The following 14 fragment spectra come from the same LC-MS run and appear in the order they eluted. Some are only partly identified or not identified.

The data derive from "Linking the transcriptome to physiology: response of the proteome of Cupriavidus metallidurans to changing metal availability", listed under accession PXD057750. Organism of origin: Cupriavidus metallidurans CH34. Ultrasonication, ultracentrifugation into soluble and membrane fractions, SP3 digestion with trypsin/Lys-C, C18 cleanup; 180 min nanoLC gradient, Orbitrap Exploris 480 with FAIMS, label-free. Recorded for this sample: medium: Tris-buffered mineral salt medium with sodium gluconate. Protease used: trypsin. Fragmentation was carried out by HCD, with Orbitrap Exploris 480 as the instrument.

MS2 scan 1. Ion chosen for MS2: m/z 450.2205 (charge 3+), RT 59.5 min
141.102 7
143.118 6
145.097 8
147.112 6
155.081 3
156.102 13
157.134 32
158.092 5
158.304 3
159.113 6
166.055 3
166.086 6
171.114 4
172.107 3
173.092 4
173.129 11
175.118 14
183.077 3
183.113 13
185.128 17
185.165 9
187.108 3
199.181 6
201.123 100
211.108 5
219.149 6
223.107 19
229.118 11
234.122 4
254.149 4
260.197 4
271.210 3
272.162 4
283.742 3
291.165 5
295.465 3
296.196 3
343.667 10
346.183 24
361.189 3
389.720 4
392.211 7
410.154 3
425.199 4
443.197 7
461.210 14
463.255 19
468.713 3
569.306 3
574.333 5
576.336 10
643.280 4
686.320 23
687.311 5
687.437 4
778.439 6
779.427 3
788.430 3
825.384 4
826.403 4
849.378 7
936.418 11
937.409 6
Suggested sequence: DIALSYATAN(-nh3)GGGR
Estimated probability: 0.60
Other candidates: anything else (0.40)
Matched peaks: 145.097 is int AT-CO, 155.081 is int AT-H2O, 157.134 is int IA-CO, 158.092 is y1-NH3, 173.092 is int AT, 175.118 is y1, 185.128 is int IA, 201.123 is a2, 211.108 is b2-H2O, 229.118 is b2, 272.162 is a3, 343.667 is y8++, 346.183 is y4, 425.199 is y9++, 443.197 is y5, 468.713 is y10++, 686.320 is y8, 849.378 is y9, 936.418 is y10

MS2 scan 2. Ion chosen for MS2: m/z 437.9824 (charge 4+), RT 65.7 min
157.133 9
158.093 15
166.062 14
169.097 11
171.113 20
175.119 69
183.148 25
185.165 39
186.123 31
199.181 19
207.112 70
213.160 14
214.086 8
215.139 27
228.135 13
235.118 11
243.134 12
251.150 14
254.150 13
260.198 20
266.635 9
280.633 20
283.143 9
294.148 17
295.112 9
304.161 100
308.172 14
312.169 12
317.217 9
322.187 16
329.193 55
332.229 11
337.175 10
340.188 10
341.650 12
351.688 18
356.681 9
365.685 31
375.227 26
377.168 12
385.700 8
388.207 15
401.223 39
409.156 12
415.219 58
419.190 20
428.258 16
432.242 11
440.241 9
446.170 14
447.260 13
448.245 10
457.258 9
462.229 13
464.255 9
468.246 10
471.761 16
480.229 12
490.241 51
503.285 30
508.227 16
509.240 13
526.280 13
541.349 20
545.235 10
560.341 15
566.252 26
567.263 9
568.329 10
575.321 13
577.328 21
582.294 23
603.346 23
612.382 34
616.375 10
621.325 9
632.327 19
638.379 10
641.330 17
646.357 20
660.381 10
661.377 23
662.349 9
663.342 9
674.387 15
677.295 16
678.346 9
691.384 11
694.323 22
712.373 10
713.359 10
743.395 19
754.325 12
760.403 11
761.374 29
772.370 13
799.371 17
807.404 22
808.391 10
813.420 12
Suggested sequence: VGLHTSPHLIQFN(deam)ER
Estimated probability: 0.99
Monoisotopic mass: 1747.9006 Da
Matched intensity: 21%
Backbone bonds with an ion: 8 of 14
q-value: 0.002
Source protein: Dihydrofolate synthase/folylpolyglutamate synthase (folC, Q1LKI6)
Protein positions: 71-85
Matched peaks: 158.093 is y1-NH3, 175.119 is y1, 304.161 is y2, 308.172 is int GLH, 415.219 is b8++, 419.190 is y3, 471.761 is b9++, 566.252 is y4, 621.325 is y10++, 677.295 is y5-NH3, 694.323 is y5, 807.404 is y6

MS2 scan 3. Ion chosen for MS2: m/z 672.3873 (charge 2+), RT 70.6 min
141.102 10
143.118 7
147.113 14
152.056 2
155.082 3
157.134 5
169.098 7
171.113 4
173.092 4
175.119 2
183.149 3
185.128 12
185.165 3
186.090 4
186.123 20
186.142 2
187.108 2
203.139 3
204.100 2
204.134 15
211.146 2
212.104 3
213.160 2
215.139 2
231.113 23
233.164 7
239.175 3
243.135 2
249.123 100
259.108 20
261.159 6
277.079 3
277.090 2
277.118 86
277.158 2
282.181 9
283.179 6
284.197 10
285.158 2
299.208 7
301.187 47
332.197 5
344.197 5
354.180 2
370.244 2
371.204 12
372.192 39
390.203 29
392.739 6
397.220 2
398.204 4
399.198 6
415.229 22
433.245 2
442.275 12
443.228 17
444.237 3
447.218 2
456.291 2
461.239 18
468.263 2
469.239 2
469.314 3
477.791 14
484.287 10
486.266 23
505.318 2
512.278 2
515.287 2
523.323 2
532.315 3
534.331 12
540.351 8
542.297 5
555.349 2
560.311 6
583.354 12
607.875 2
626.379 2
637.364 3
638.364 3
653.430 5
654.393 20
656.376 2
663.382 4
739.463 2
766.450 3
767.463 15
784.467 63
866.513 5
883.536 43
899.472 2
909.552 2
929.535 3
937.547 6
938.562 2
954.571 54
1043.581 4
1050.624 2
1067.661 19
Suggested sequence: EFLAVLK(cam)ANPGK
Estimated probability: 0.75
Other candidates: anything else (0.25)
Matched peaks: 143.118 is int AV-CO, 147.113 is y1, 155.082 is int PG, 157.134 is int LA-CO, 171.113 is int AV, 185.128 is int LA, 185.165 is int VL-CO, 186.123 is y2-H2O, 187.108 is y2-NH3, 204.134 is y2, 212.104 is int NP, 213.160 is int VL, 233.164 is int FL-CO, 249.123 is a2, 259.108 is b2-H2O, 261.159 is int FL, 277.118 is b2, 283.179 is y3-H2O, 284.197 is int LAV, 299.208 is int LK(cam), 301.187 is y3, 332.197 is int FLA, 370.244 is int LK(cam)A, 371.204 is int K(cam)AN, 372.192 is b3-H2O, 390.203 is b3, 392.739 is y7++, 397.220 is y4-H2O, 398.204 is y4-NH3, 415.229 is y4, 433.245 is a4, 442.275 is y8++, 443.228 is b4-H2O, 461.239 is b4, 469.239 is y5-NH3, 469.314 is int AVLK(cam), 477.791 is y9++, 484.287 is int LK(cam)AN, 486.266 is y5, 532.315 is a5, 534.331 is y10++, 542.297 is b5-H2O, 560.311 is b5, 663.382 is precursor-H2O++, 784.467 is y7, 866.513 is y8-NH3, 883.536 is y8, 937.547 is y9-NH3, 954.571 is y9, 1043.581 is b9, 1050.624 is y10-NH3, 1067.661 is y10

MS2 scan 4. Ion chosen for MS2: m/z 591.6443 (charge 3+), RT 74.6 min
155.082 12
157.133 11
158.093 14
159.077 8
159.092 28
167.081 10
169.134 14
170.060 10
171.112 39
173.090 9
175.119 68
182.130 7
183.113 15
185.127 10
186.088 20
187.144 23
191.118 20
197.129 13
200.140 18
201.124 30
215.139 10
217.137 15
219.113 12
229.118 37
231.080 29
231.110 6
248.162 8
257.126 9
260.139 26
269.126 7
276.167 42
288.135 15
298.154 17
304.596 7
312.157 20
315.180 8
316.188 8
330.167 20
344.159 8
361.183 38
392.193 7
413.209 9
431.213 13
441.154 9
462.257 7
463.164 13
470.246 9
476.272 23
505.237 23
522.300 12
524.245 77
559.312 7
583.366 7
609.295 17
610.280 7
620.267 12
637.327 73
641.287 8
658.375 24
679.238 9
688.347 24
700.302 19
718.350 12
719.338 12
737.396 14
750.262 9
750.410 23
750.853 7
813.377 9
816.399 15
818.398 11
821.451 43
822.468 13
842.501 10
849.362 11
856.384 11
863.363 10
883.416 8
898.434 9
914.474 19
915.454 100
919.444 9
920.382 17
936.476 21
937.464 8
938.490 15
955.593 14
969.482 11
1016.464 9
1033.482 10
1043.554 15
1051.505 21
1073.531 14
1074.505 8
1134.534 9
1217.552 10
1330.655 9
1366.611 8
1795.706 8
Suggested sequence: IDTITWKPVVDNN(deam)TR
Estimated probability: 0.90
Other candidates: IDTITWKPVVDN(deam)NTR (0.05)
The fragments leave the site open.
Monoisotopic mass: 1771.9105 Da
Matched intensity: 29%
Backbone bonds with an ion: 11 of 14
Source protein: Glutathione-binding protein GsiB (dppA1b, Q1LNI5)
Protein positions: 219-233
Matched peaks for the first candidate: 158.093 is y1-NH3, 159.092 is immonium W, 175.119 is y1, 201.124 is a2, 229.118 is b2, 276.167 is y2, 312.157 is b3-H2O, 316.188 is int TIT, 330.167 is b3, 431.213 is int DTIT, 505.237 is y4, 620.267 is y5, 719.338 is y6, 818.398 is y7, 898.434 is y8-NH3, 915.454 is y8, 938.490 is b8-NH3, 1043.554 is y9, 1330.655 is y11

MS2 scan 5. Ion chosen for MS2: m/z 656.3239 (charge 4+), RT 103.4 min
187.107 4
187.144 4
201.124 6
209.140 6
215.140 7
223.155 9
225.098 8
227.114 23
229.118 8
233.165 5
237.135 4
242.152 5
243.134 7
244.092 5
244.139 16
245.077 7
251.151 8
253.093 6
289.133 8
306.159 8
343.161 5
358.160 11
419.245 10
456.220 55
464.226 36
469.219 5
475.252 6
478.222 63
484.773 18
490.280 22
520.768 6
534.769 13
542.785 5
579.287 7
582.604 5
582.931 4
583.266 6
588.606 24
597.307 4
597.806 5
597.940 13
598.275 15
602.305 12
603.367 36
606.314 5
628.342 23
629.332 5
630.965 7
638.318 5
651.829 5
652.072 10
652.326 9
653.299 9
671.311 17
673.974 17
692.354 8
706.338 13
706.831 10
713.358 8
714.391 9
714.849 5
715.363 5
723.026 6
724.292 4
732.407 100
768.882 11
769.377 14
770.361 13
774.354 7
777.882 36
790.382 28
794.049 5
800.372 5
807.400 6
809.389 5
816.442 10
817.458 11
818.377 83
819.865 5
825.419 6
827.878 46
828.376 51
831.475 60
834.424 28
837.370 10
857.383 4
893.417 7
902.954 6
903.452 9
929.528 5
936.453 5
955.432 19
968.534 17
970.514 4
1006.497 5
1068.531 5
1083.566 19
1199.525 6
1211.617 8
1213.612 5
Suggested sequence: SRPN(deam)GGTFHIEDVQDHVELALMR
Estimated probability: 0.98
Monoisotopic mass: 2621.2656 Da
Matched intensity: 79%
Backbone bonds with an ion: 16 of 22
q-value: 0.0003
Source protein: Ribonucleoside-diphosphate reductase (nrdA, Q1LIR6)
Protein positions: 95-117
Matched peaks: 201.124 is int VE-CO, 215.140 is int IE-CO, 223.155 is int HI-CO, 225.098 is int DH-CO, 227.114 is b2-NH3, 229.118 is int VE, 237.135 is y4-NH3++, 243.134 is int IE, 244.092 is int QD, 244.139 is b2, 245.077 is int ED, 251.151 is int HI, 253.093 is int DH, 289.133 is y2-NH3, 306.159 is y2, 343.161 is int DVQ, 358.160 is int IED, 419.245 is y3, 456.220 is b4, 469.219 is b9-H2O++, 478.222 is b9++, 484.773 is y8++, 490.280 is y4, 534.769 is b10++, 597.307 is y10-H2O++, 597.806 is y10-NH3++, 597.940 is b16+++, 598.275 is b16+++ isotope, 602.305 is y15+++, 603.367 is y5, 606.314 is y10++, 630.965 is b17+++, 651.829 is precursor-H2O++++, 652.072 is precursor-NH3++++, 652.326 is precursor-NH3++++ isotope, 653.299 is b7-H2O, 671.311 is b7, 673.974 is b18+++, 706.338 is b13++, 713.358 is y12++, 714.391 is y6-H2O, 723.026 is y19+++, 732.407 is y6, 768.882 is y13-H2O++, 769.377 is y13-NH3++, 770.361 is b14++, 777.882 is y13++, 790.382 is a8, 800.372 is b8-H2O, 818.377 is b8, 825.419 is y14-H2O++, 827.878 is b15++, 828.376 is b15++ isotope, 831.475 is y7, 834.424 is y14++, 902.954 is y15++, 903.452 is y15++ isotope, 955.432 is b9, 968.534 is y8, 1068.531 is b10, 1083.566 is y9, 1211.617 is y10

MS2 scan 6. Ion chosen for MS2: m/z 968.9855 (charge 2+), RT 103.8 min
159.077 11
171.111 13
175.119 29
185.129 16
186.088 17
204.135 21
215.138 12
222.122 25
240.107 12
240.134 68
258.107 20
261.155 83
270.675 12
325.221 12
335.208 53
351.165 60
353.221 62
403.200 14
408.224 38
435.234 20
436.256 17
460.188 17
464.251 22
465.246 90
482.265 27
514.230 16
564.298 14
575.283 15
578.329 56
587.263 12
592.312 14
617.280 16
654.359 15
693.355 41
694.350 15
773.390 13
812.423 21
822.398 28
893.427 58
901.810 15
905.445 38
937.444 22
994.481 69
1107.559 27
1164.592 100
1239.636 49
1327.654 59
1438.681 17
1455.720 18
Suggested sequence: unidentified

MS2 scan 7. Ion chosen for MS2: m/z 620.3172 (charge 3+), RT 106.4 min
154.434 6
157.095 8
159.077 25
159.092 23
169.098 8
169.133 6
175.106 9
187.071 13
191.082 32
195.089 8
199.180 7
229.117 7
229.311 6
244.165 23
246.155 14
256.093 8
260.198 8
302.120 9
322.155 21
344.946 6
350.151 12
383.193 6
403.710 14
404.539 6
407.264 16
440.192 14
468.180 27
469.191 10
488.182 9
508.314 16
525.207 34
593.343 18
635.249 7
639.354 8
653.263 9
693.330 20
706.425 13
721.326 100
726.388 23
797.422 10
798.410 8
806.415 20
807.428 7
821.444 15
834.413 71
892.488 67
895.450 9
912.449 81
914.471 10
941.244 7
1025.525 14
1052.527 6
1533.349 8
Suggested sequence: DASGHGPVIIN(deam)ASMTFLK
Estimated probability: 0.90
Monoisotopic mass: 1857.9295 Da
Matched intensity: 56%
Backbone bonds with an ion: 12 of 17
Source protein: Thioesterase superfamily (Rmet_1151, Q1LP89)
Protein positions: 48-65
Matched peaks: 159.077 is a2, 187.071 is b2, 195.089 is int GH, 229.117 is int IN(deam), 256.093 is b3-H2O, 260.198 is y2, 407.264 is y3, 440.192 is a5, 468.180 is b5, 508.314 is y4, 525.207 is b6, 639.354 is y5, 693.330 is a8, 721.326 is b8, 726.388 is y6, 797.422 is y7, 806.415 is a9, 834.413 is b9, 912.449 is y8, 1025.525 is y9

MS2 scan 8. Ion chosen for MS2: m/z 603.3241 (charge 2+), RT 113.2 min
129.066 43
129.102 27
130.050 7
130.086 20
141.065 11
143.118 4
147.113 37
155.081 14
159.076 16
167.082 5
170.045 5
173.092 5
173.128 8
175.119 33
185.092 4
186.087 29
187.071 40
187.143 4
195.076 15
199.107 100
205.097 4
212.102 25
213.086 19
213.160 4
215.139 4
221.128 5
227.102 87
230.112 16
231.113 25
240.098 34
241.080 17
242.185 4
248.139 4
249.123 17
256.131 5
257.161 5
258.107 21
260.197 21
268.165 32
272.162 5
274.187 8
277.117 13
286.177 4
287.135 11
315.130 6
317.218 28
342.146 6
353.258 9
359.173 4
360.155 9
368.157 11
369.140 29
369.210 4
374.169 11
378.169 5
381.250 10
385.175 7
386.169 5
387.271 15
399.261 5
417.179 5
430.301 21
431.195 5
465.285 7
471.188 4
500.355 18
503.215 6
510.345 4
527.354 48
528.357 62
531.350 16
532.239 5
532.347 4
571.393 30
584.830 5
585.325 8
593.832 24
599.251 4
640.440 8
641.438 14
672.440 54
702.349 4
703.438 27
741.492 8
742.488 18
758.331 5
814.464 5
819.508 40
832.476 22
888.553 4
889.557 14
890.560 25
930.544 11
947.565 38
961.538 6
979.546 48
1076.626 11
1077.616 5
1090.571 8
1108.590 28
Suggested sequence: PEFETATLGLK
Estimated probability: 0.99
Monoisotopic mass: 1204.6340 Da
Matched intensity: 35%
Backbone bonds with an ion: 9 of 10
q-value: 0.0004
Source protein: Trigger factor (tig, Q1LM61)
Protein positions: 208-218
Peptide ends: one end was not made by the enzyme
Matched peaks: 129.102 is y1-H2O, 130.086 is y1-NH3, 147.113 is y1, 199.107 is a2, 227.102 is b2, 242.185 is y2-H2O, 260.197 is y2, 268.165 is int ATL-H2O, 272.162 is int TLG, 286.177 is int ATL, 317.218 is y3, 360.155 is int FET-H2O, 374.169 is b3, 378.169 is int FET, 430.301 is y4, 503.215 is b4, 531.350 is y5, 703.438 is y7, 758.331 is b7-H2O, 814.464 is y8-H2O, 832.476 is y8, 961.538 is y9-H2O, 979.546 is y9, 1090.571 is y10-H2O, 1108.590 is y10

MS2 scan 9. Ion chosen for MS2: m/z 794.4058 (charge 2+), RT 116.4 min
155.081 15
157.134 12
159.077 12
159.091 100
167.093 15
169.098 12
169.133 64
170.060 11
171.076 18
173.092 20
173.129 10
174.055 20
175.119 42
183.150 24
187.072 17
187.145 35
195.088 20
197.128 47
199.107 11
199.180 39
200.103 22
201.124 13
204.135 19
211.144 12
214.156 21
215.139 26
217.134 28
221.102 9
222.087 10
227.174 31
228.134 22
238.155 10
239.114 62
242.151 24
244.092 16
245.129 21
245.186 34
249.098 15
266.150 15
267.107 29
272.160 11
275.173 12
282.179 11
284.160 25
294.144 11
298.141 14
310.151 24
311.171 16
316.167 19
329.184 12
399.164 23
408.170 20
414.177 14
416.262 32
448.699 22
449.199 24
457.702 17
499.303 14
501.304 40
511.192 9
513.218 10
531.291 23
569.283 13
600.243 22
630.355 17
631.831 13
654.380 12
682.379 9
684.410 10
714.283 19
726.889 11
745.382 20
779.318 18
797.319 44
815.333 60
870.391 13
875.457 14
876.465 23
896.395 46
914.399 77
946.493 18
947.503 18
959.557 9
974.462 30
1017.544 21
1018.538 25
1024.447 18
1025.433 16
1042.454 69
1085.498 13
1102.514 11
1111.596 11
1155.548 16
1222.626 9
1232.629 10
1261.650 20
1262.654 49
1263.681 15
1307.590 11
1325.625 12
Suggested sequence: EHFDANTVQLSTLL
Estimated probability: 0.99
Monoisotopic mass: 1586.7940 Da
Matched intensity: 33%
Backbone bonds with an ion: 9 of 13
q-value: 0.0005
Source protein: Biotin synthase (bioB, Q1LS73)
Protein positions: 61-74
Peptide ends: one end was not made by the enzyme
Matched peaks: 227.174 is y2-H2O, 239.114 is a2, 245.186 is y2, 249.098 is b2-H2O, 267.107 is b2, 311.171 is int TVQ-H2O, 329.184 is int TVQ, 399.164 is b7-H2O++, 408.170 is b7++, 414.177 is b3, 448.699 is b8-H2O++, 449.199 is b8-H2O++ isotope, 457.702 is b8++, 511.192 is b4-H2O, 513.218 is b9-NH3++, 600.243 is b5, 714.283 is b6, 797.319 is b7-H2O, 815.333 is b7, 896.395 is b8-H2O, 914.399 is b8, 1024.447 is b9-H2O, 1025.433 is b9-NH3, 1042.454 is b9, 1155.548 is b10, 1325.625 is b12-H2O

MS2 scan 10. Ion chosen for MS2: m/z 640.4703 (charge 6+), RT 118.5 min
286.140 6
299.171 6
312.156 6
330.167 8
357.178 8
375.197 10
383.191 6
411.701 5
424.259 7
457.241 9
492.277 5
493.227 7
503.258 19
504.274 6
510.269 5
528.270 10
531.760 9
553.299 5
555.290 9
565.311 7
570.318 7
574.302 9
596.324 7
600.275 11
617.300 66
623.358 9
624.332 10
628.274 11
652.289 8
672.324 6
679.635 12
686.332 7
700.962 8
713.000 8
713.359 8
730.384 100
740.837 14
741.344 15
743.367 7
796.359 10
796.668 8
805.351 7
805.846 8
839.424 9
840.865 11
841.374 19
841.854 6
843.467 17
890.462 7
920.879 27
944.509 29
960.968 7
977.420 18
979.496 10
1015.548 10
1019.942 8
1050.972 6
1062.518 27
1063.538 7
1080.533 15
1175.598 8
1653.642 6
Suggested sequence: DITLDQGKPLAEAVGEVM(ox)IC(cam)AEHAEWHAEEC(cam)RR as its M+1 isotope
Estimated probability: 0.85
Other candidates: anything else (0.15)
Monoisotopic mass: 3835.7716 Da
Matched intensity: 16%
Backbone bonds with an ion: 7 of 32
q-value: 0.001
Source protein: Succinate-semialdehyde dehydrogenase (gabD, Q1LG97)
Protein positions: 87-119
Matched peaks: 312.156 is b3-H2O, 330.167 is b3, 686.332 is b6, 700.962 is y16+++, 805.351 is y12++, 805.846 is y12++ isotope, 840.865 is y13++, 841.374 is y13++ isotope, 920.879 is y14++, 977.420 is y15++

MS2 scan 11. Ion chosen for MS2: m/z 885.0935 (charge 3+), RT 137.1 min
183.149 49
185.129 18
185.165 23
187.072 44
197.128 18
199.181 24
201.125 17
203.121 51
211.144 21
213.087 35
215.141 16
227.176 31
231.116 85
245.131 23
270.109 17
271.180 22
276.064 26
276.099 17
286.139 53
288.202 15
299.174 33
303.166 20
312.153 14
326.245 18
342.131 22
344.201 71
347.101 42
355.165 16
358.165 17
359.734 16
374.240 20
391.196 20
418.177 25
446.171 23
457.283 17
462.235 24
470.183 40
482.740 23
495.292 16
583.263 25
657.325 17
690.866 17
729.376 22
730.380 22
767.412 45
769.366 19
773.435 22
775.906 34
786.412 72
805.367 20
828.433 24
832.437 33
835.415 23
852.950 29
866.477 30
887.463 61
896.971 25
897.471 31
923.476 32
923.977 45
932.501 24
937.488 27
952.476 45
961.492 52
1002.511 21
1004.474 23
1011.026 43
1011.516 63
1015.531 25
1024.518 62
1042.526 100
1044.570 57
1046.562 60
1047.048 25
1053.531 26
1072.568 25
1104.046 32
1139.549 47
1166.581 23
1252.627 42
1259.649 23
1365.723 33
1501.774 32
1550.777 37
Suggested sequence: ADVC(cam)N(deam)AVEELGQLLDHTGPVAASER as its M+1 isotope
Estimated probability: 0.85
Other candidates: ADVC(cam)NAVEELGQLLDHTGPVAASER as its M+2 isotope (0.05)
The 1 Da shift has two readings: isotope or deamidation.
Monoisotopic mass: 2651.2497 Da
Matched intensity: 37%
Backbone bonds with an ion: 17 of 24
Source protein: Arginine/lysine/ornithine decarboxylase (ldcC, Q1LJP9)
Protein positions: 199-223
Matched peaks for the first candidate: 187.072 is b2, 286.139 is b3, 299.174 is int LGQ, 347.101 is int C(cam)N(deam)A, 358.165 is int VEE, 391.196 is y3, 418.177 is a4, 446.171 is b4, 462.235 is y4, 729.376 is y7, 730.380 is y7 isotope, 775.906 is y15++, 786.412 is y8, 832.437 is y16++, 887.463 is y9, 896.971 is y17++, 897.471 is y17++ isotope, 952.476 is y18-H2O++, 961.492 is y18++, 1002.511 is y19-NH3++, 1011.026 is y19++, 1024.518 is y10, 1104.046 is y21++, 1139.549 is y11, 1252.627 is y12, 1365.723 is y13, 1550.777 is y15

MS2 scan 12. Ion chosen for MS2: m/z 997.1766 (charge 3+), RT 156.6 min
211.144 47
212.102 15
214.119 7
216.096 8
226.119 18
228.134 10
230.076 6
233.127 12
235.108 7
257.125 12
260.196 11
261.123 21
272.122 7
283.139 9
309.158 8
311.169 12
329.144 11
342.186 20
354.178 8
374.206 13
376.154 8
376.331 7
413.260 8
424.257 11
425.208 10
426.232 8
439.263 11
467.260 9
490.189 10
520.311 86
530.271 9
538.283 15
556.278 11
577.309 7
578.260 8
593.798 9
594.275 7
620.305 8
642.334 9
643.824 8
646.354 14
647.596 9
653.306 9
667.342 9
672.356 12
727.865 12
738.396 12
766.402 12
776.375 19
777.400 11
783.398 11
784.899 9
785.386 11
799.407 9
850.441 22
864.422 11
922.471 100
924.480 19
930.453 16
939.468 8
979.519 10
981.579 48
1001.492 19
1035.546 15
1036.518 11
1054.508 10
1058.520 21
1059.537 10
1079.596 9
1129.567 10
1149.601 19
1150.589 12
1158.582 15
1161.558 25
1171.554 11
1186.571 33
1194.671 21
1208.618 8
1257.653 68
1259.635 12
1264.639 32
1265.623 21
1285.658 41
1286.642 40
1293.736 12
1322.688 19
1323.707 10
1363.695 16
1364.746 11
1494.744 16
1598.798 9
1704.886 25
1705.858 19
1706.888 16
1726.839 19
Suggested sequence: GAGPALNDVLAGQVPIMVDNLPSSMPYIK, carrying a sodium ion in place of a proton (+21.982 Da) at an undetermined site
Estimated probability: 0.90
Source protein: Extra-cytoplasmic Solute Receptor protein (bug, Q1LR19)
Protein positions: 188-216
Matched peaks: 226.119 is int AGP, 257.125 is int AGQ, 260.196 is y2, 272.122 is int PSS, 283.139 is b4, 329.144 is int VDN, 342.186 is int PIM, 354.178 is b5, 374.206 is int PYI, 439.263 is a6, 467.260 is b6, 520.311 is y4, 556.278 is int PIMVD, 738.396 is y6, 922.471 is y8, 930.453 is b10, 1001.492 is b11, 1035.546 is y9, 1058.520 is b12, 1149.601 is y10, 1158.582 is a13, 1186.571 is b13, 1257.653 is a14, 1264.639 is y11, 1285.658 is b14, 1363.695 is y12, 1494.744 is y13, 1704.886 is y15

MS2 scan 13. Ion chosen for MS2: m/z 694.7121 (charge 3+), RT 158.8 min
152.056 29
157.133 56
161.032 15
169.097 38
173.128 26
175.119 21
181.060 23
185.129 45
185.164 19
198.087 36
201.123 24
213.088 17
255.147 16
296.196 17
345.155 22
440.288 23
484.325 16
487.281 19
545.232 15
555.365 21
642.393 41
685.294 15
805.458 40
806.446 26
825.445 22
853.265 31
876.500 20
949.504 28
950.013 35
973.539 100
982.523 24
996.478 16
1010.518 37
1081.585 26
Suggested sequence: ALTFDDVLLVPAYSAVLPR plus a sodium ion in place of a proton (+21.982 Da), site not determined
Estimated probability: 0.90
Source protein: Inosine-5'-monophosphate dehydrogenase (guaB, Q1LND2)
Protein positions: 7-25
Matched peaks: 157.133 is a2, 169.097 is int PA, 175.119 is y1, 185.129 is b2, 255.147 is y2-NH3, 484.325 is y4, 487.281 is y9++, 555.365 is y5, 642.393 is y6, 685.294 is b6, 805.458 is y7, 825.445 is y15++, 876.500 is y8, 949.504 is y17++, 950.013 is y17++ isotope, 973.539 is y9, 982.523 is a9, 1010.518 is b9

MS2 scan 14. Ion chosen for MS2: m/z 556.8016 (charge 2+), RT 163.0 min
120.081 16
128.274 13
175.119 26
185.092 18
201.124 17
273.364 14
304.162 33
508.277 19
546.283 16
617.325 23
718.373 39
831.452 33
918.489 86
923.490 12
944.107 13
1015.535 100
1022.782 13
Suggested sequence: PPSLTALEER
Estimated probability: 0.99
Monoisotopic mass: 1111.5873 Da
Matched intensity: 84%
Backbone bonds with an ion: 8 of 9
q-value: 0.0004
Source protein: Guanylate kinase (gmk, Q1LQ34)
Protein positions: 134-143
Peptide ends: one end was not made by the enzyme
Matched peaks: 175.119 is y1, 185.092 is int PS, 201.124 is int SL, 304.162 is y2, 508.277 is y9++, 546.283 is y4, 617.325 is y5, 718.373 is y6, 831.452 is y7, 918.489 is y8, 1015.535 is y9